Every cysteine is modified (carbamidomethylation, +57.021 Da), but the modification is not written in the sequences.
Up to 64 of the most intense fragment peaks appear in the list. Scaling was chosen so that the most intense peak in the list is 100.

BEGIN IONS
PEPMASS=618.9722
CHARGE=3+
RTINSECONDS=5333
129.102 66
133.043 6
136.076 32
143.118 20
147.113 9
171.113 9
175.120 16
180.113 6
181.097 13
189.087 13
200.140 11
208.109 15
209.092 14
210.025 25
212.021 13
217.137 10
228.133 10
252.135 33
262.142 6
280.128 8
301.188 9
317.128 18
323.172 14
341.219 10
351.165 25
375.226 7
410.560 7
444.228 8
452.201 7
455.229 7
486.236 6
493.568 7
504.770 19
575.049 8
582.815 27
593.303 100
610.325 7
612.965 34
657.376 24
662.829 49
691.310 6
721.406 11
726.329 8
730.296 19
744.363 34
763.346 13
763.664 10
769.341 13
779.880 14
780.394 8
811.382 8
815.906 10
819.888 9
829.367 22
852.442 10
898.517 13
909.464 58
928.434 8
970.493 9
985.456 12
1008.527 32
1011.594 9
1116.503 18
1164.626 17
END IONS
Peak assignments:
- 175.120: y1
- 593.303: y5
- 721.406: y6
- 852.442: y7
- 909.464: y8
- 1008.527: y9
- 504.770: y9 2+
- 1164.626: y11
- 582.815: y11 2+
- 662.829: y12 2+
- 744.363: y13 2+
- 779.880: y14 2+
- 208.109: b2-H2O
- 209.092: b2-NH3
- 280.128: b3-NH3
- 351.165: b4-NH3
- 730.296: b7-H2O
- 829.367: b8-H2O
- 928.434: b9-H2O
- 985.456: b10-H2O
- 1116.503: b11-H2O
- 612.965: p-H2O 3+
- 317.128: int. CGV
- 133.043: C(cam) immonium
- 136.076: Y immonium
Putative IDs:
1) QPAAYCGVVGMKPTYGR 99%
Modifications: only the fixed ones | Monoisotopic mass: 1853.8917 Da | Error: +1.7 ppm | Backbone bonds with an ion: 10 of 16 | Residues whose order the peaks leave open: Q1-A3, G7-V8, P13-G16

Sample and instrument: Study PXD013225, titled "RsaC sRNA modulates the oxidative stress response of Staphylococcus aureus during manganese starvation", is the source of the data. Organism: Staphylococcus aureus. The peptides result from digestion with trypsin.